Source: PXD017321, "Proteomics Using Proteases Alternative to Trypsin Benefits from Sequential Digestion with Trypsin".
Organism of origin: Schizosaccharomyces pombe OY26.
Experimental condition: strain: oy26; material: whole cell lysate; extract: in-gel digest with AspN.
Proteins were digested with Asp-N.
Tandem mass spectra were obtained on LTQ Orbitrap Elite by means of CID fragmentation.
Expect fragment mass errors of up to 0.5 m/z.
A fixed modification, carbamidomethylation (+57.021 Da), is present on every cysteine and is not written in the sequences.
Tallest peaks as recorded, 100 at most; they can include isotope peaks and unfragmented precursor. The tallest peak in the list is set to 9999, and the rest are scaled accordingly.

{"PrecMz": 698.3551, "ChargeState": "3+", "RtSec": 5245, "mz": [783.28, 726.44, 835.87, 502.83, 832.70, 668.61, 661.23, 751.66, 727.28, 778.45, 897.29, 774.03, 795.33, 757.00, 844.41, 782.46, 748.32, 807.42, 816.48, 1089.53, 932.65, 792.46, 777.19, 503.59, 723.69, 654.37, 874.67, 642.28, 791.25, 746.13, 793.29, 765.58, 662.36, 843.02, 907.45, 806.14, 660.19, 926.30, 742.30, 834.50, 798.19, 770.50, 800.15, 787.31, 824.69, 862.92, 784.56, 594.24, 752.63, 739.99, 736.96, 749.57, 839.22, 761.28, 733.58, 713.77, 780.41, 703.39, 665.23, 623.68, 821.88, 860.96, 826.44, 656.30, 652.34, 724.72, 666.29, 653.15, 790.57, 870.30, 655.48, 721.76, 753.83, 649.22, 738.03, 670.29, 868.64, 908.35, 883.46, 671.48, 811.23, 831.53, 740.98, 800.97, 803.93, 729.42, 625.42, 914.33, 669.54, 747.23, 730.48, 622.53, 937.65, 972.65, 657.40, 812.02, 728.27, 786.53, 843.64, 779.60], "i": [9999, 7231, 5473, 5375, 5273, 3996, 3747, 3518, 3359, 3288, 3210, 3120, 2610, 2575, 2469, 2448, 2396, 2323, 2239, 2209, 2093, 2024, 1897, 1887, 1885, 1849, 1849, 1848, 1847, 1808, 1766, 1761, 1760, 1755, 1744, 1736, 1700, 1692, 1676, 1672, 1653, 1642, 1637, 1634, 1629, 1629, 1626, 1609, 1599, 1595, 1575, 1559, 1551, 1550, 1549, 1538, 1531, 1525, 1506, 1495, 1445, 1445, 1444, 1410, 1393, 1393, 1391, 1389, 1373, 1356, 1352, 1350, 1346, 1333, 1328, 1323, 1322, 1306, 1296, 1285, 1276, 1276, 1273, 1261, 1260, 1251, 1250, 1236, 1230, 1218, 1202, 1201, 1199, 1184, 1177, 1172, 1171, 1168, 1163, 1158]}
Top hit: DNAEVIGARYPPGAGSKIFM, very high
Molecular formula: C93H145N25O28S | Calculated monoisotopic mass: 2092.0412 Da | Precursor error: +1.1 ppm | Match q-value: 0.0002 | Source protein: Aldo-keto reductase yakc [NADP(+)] (yakc, Q09923) | Location: 314-333 | Order taken from the database: D1-N2, G7-Y10, P12-G15, K17-F19
Identified fragments:
y10++: 502.83
y5+: 625.42
b6+ or b12++: 642.28
y14++: 726.44
b16++: 778.45
y15++: 783.28
y16++: 832.70
y17++: 897.29
y9+: 907.45
y9+ isotope: 908.35
y18++: 932.65
b19++: 972.65
b10+: 1089.53